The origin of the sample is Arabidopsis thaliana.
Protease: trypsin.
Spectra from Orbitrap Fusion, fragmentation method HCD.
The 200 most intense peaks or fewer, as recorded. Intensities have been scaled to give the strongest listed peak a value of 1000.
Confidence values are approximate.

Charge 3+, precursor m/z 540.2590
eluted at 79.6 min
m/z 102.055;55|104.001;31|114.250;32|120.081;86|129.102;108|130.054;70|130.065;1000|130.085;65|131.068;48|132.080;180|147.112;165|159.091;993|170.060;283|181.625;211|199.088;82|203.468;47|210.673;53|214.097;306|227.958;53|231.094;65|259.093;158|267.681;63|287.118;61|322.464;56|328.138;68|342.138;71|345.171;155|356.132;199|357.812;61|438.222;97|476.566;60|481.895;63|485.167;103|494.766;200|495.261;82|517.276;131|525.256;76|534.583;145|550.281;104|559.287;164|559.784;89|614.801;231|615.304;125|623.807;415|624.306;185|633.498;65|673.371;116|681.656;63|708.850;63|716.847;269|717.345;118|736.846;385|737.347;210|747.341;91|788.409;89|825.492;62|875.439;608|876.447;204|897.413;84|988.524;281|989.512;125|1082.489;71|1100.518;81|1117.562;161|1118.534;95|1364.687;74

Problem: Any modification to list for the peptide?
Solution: None.

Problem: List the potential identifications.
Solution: WWEEISDRPSWK
ID confidence: very high

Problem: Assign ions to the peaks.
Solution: 147.112 (y1) | 517.276 (y4) | 673.371 (y5) | 788.409 (y6) | 875.439 (y7) | 438.222 (y7++) | 988.524 (y8) | 494.766 (y8++) | 1117.562 (y9) | 559.287 (y9++) | 623.807 (y10++) | 716.847 (y11++) | 736.846 (b11++) | 129.102 (y1-H2O) | 130.085 (y1-NH3) | 550.281 (y9-H2O++) | 614.801 (y10-H2O++) | 345.171 (a2) | 534.583 (parent-NH3+++) | 259.093 (EE internal) | 102.055 (immonium E) | 159.091 (immonium W) | 559.784 (y9++ isotope) | 615.304 (y10-H2O++ isotope) | 624.306 (y10++ isotope) | 717.345 (y11++ isotope) | 737.347 (b11++ isotope) | 876.447 (y7 isotope)

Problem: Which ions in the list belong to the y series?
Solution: y1, y4, y5, y6, y7, y8, y9, y10 and y11.